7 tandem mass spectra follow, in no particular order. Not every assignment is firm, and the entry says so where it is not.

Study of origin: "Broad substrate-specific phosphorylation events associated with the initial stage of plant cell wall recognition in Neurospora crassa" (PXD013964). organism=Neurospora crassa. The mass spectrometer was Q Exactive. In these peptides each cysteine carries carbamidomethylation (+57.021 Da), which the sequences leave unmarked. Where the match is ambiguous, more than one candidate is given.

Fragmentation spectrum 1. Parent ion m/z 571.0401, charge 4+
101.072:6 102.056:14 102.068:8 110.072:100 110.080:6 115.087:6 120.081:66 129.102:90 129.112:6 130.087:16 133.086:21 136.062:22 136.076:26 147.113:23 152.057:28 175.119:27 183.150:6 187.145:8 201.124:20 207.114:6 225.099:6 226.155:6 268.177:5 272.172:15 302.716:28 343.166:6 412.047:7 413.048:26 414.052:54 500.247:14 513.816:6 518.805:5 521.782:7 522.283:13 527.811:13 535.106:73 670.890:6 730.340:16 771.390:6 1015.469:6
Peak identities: -
Candidate sequences: none found

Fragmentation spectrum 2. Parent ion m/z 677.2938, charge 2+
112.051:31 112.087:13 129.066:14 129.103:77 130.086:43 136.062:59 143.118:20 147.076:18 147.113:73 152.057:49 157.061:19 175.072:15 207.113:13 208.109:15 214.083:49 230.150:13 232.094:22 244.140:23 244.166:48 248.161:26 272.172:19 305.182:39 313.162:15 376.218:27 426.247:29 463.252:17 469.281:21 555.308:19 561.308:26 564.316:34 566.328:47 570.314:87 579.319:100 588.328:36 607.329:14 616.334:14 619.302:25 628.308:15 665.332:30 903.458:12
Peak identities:
- y1, 147.113
- y2, 248.161
- y3, 305.182
- y4, 376.218
- y5, 463.252
- b2, 244.140
- y1-H2O, 129.103
- y1-NH3, 130.086
- y2-H2O, 230.150
- b3-H3PO4, 313.162
- b4-H3PO4, 426.247
- prec-H3PO4 2+, 628.308
- immonium R-NH3, 112.087
Candidate sequences: {"RSS(ph)LS(ph)SLSAGTK": "45%", "RSS(ph)LSS(ph)LSAGTK": "25%", "RS(ph)SLS(ph)SLSAGTK": "10%", "RS(ph)SLSS(ph)LSAGTK": "5%"}
Localization is not certain.

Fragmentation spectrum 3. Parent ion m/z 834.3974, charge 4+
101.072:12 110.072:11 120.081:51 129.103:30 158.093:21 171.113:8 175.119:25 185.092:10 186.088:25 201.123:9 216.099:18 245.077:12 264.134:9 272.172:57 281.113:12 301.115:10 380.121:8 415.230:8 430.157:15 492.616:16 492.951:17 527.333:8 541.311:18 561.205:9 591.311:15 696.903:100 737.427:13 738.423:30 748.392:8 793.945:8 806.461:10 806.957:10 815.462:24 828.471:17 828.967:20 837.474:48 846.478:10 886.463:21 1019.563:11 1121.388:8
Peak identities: -
Candidate sequences: unknown

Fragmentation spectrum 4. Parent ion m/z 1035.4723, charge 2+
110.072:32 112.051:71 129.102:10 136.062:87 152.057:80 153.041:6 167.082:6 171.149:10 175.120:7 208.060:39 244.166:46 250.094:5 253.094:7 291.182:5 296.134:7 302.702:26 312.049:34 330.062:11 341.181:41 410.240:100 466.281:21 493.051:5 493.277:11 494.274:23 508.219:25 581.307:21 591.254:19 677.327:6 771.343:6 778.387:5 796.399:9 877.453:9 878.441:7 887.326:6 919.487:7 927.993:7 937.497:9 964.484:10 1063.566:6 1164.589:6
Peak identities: -
Candidate sequences: none found

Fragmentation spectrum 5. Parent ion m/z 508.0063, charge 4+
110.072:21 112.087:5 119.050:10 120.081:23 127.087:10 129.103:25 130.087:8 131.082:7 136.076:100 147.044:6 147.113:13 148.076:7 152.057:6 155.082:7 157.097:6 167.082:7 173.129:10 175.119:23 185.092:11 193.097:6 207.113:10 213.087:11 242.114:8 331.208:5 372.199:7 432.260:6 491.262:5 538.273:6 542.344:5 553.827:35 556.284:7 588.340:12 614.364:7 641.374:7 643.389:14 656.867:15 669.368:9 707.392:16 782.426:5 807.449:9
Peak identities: -
Candidate sequences: unknown

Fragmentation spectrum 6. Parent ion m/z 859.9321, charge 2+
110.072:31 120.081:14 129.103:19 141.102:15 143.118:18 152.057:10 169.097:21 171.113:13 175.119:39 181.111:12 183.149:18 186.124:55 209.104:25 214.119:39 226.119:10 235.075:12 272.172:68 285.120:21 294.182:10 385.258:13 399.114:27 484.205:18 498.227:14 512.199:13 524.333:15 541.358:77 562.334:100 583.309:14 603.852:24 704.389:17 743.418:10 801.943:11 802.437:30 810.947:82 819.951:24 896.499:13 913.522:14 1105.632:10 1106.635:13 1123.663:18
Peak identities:
- y1, 175.119
- y2, 272.172
- y4, 541.358
- y6, 743.418
- y8, 913.522
- y10, 1123.663
- y10 2+, 562.334
- b2, 214.119
- y4-NH3, 524.333
- y8-NH3, 896.499
- y10-NH3, 1106.635
- y11-H3PO4 2+, 603.852
- y13-H3PO4 2+, 704.389
- b5-H3PO4, 498.227
- a2, 186.124
- prec-H3PO4 2+, 810.947
- internal-LG-CO, 143.118
- internal-LG, 171.113
- internal-PLGLSD, 583.309
Candidate sequences: {"NVSNT(ph)PLGLSDIRPR": "98%"}
Calculated monoisotopic mass: 1717.8512 Da
Explained intensity: 64%
Order not shown by the fragments: N1-V2, S3-T5, P6-L7, G8-L9, S10-D11, I12-R13

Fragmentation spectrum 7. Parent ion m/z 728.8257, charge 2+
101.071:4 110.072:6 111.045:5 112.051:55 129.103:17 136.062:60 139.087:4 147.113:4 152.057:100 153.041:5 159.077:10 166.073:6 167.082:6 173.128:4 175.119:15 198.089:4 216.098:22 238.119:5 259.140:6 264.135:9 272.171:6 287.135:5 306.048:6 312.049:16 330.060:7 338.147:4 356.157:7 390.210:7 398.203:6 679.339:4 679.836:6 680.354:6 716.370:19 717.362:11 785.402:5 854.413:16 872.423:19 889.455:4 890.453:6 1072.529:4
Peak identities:
- y1, 175.119
- y4, 390.210
- y7, 716.370
- b2, 159.077
- b3, 216.098
- b4, 287.135
- y2-NH3, 259.140
- y9-H3PO4, 872.423
- b3-H2O, 198.089
- b5-H2O, 356.157
- prec-H3PO4 2+, 679.836
- immonium Q, 101.071
- y7 13C, 717.362
Candidate sequences: {"TGGASISS(ph)PTQGGTR": "90%", "TGGASIS(ph)SPTQGGTR": "5%"}
Localization is not certain.
Calculated monoisotopic mass: 1455.6355 Da
Explained intensity: 26%
Order not shown by the fragments: T1-G2, S5-S8, P9-Q11, G12-T14